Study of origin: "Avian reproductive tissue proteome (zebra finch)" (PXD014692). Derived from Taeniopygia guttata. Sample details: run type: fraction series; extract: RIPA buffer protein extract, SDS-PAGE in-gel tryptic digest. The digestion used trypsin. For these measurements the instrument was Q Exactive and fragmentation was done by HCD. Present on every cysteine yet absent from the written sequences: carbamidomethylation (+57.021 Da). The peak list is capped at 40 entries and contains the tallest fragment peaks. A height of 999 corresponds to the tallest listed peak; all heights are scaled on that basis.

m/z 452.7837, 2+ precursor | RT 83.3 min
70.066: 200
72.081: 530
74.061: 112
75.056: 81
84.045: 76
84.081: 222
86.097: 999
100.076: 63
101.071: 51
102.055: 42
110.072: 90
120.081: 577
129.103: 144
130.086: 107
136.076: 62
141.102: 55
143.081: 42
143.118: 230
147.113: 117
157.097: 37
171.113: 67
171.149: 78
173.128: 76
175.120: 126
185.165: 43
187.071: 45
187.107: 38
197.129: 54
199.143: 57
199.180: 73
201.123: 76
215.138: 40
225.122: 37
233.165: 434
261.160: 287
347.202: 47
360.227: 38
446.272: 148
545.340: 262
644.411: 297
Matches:
1. FLVVVATR	secure, 98%
PTMs: none
Molecular formula: C43H73N11O10
Mass error: -1.5 ppm
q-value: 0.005
Peptide ends: one end was not made by the enzyme
Stretches of unproven order: F1-L2, A6-T7
Assigned peaks: imm(L/I) = 86.097, imm(F) = 120.081, imm(V) = 72.081, a2 = 233.165, y6 = 644.411, b2 = 261.160, y5 = 545.340, internal VA-CO = 143.118, y4 = 446.272, y1 = 175.120, imm(T) = 74.061, internal VV-CO = 171.149, internal VA = 171.113, internal VV = 199.143, y3 = 347.202, b3 = 360.227